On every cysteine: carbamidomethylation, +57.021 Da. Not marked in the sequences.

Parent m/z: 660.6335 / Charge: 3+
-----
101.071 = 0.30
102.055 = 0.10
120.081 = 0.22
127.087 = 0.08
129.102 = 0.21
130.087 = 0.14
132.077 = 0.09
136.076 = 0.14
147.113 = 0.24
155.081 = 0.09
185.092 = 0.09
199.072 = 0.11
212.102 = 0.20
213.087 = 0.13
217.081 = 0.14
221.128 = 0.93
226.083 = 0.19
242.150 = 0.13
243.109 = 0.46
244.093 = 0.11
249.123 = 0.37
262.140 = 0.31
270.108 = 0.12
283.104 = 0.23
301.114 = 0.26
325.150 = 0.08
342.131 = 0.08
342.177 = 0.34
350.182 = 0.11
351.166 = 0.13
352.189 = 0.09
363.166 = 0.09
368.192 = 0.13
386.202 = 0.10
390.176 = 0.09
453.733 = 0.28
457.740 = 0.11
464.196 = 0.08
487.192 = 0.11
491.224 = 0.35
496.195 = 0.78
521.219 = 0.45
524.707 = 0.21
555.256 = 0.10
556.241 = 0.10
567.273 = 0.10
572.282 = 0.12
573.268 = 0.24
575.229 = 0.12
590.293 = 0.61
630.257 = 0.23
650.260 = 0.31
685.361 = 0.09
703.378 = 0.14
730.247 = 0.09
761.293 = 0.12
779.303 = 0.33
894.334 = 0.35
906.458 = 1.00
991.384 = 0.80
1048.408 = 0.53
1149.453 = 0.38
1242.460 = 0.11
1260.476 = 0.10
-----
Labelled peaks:
a(2)	221.128
y(9)	991.384
y(9) 2+	496.195
b(5)	590.293
y(10)	1048.408
internal-NQ	243.109
y(5)	521.219
y(11)	1149.453
b(2)	249.123
b(4)	491.224
y(8)	894.334
internal-NQV	342.177
y(7)	779.303
y(6)	650.260
y(2)	262.140
imm(Q)	101.071
y(1)	147.113
b(5)-NH3	573.268
y(12)-H2O 2+	630.257
imm(F)	120.081
y(1)-H2O	129.102
y(10) 2+	524.707
y(1)-NH3	130.087
b(6)	703.378
internal-PD	213.087
internal-IQ	242.150
y(7)-H2O	761.293
b(5)-H2O	572.282
internal-GPD	270.108
y(11) 2+	575.229
y(9)-H2O 2+	487.192
imm(E)	102.055
y(12)-NH3	1260.476
b(6)-H2O	685.361
internal-GP	155.081
internal-FNQ	390.176
b(3)	363.166
internal-PD-CO	185.092
y(4)	464.196
internal-PDE	342.131
internal-GP-CO	127.087
Proposed peptides: {"TFNQVIQTGPDEEGSDDK": "99%"}
PTMs: none
Calculated mass: 1978.8756 Da
Precursor mass error: +1.6 ppm
Explained intensity: 73%
Cleavages seen: 15 of 17

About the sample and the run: The biological source of the sample is Homo sapiens. Sample details: material: colorectal tissue, microdissected cells (FFPE); clinical group: cancer. MS2 fragmentation method: HCD.